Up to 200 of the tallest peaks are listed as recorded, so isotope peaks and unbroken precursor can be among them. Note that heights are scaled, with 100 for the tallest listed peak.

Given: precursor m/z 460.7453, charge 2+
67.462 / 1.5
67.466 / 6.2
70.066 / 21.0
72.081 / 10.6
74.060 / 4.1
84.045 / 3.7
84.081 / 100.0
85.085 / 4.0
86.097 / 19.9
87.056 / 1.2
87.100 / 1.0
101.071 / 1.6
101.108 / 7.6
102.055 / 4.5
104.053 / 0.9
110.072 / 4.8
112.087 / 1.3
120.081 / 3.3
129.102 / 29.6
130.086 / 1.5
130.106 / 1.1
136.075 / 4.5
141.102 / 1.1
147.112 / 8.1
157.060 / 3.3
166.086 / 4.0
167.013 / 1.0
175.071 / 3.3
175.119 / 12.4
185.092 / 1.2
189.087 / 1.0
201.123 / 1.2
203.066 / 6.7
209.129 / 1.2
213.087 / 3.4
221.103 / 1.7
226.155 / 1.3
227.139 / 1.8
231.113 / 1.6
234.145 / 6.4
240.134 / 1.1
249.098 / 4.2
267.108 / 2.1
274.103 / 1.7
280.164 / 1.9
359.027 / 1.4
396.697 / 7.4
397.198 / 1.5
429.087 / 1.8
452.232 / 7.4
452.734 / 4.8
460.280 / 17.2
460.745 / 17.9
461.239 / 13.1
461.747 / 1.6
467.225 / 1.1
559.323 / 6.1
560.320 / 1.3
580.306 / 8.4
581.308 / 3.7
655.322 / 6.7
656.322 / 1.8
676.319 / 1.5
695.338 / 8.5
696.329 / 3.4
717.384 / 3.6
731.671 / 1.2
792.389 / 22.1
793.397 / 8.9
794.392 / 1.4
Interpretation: KPDIYER
Chance of being right: 99%
Close rivals: none in contention
Elemental formula: C41H65N11O13
Theoretical neutral mass: 919.4763 Da
Mass error: -0.3 ppm
Cleavages seen: 5 of 6
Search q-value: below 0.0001
Organism: Homo sapiens
Precursor neutral mass: 919.476 Da
Stretches of unproven order: Y5-E6
Labelled peaks:
imm. K-NH3	84.081
y6	792.389
imm. P	70.066
imm. L/I	86.097
prec++	460.745
y1	175.119
y6 isotope	793.397
y5	695.338
y4	580.306
a1	101.108
y6++	396.697
prec-NH3++	452.232
prec-NH3++ isotope	452.734
imm. E	102.055
imm. Y	136.075
imm. K-NH3 isotope	85.085
y4 isotope	581.308
imm. E-H2O	84.045
y6++ isotope	397.198
imm. R-NH3	112.087
b2	226.155
b2-NH3	209.129
y3	467.225
imm. L/I isotope	87.100

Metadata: Species: Homo sapiens. Sample details: strain: M9-ENL1; material: cell lysate; extract: neutravidin pull-down with biotinylated micheliolide probe. Proteolysis was carried out with trypsin. Instrument used: Q Exactive Plus. Fragmentation used: HCD.